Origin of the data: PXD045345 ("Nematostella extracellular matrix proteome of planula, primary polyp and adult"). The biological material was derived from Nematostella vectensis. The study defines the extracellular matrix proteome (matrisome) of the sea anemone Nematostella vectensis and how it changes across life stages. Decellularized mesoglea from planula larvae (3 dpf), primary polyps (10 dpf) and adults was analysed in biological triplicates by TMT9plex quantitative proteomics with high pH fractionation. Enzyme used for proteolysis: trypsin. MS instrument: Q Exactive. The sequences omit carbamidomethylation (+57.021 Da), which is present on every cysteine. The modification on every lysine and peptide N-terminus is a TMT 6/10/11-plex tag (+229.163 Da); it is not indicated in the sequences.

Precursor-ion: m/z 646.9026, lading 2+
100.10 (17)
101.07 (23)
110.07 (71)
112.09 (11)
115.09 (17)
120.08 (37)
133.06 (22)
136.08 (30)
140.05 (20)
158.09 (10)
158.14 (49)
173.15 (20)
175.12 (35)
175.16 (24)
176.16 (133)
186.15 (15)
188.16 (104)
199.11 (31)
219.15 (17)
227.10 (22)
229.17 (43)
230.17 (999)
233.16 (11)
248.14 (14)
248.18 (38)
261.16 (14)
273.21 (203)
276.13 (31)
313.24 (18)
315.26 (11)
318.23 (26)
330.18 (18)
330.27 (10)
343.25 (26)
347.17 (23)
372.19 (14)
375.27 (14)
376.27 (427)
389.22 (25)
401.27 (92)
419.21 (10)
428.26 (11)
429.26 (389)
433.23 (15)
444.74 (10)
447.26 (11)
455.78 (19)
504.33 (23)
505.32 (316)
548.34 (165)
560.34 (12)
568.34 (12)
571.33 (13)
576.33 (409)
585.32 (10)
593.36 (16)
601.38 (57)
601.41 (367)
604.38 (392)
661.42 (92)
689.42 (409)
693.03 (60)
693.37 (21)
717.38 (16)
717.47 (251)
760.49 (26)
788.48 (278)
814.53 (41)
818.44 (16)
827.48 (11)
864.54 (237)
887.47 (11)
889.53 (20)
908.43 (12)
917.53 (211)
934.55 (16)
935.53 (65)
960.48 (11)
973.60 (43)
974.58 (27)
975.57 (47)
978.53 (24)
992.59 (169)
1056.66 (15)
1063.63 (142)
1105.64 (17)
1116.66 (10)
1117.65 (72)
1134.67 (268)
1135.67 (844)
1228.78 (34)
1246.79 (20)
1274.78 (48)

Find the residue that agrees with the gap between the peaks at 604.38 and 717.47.
The difference is 113.09, which corresponds to leucine or isoleucine (L/I), residue mass 113.08.

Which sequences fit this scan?
AQFIVEK
How sure: almost certain, 99%

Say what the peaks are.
{"y1": 376.27, "y2": 505.32, "y3": 604.38, "y4": 717.47, "y5": 864.54, "y6": 992.59, "b2": 429.26, "b3": 576.33, "b4": 689.42, "b5": 788.48, "b6": 917.53, "y6-H2O": 974.58, "y6-NH3": 975.57, "a1": 273.21, "a2": 401.27, "a3": 548.34, "a4": 661.42, "a5": 760.49, "a6": 889.53, "internal-FI-CO": 233.16, "internal-QF-CO": 248.14, "internal-FI": 261.16, "internal-QF": 276.13, "internal-QFI": 389.22, "immonium Q": 101.07, "immonium F": 120.08, "tag ion": 230.17}

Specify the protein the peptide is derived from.
Prohibitin (NEMVEDRAFT_v1g242223, A7S1L7), residues 209 to 215.

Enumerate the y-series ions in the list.
y1, y2, y3, y4, y5 and y6.

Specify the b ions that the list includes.
b2, b3, b4, b5 and b6.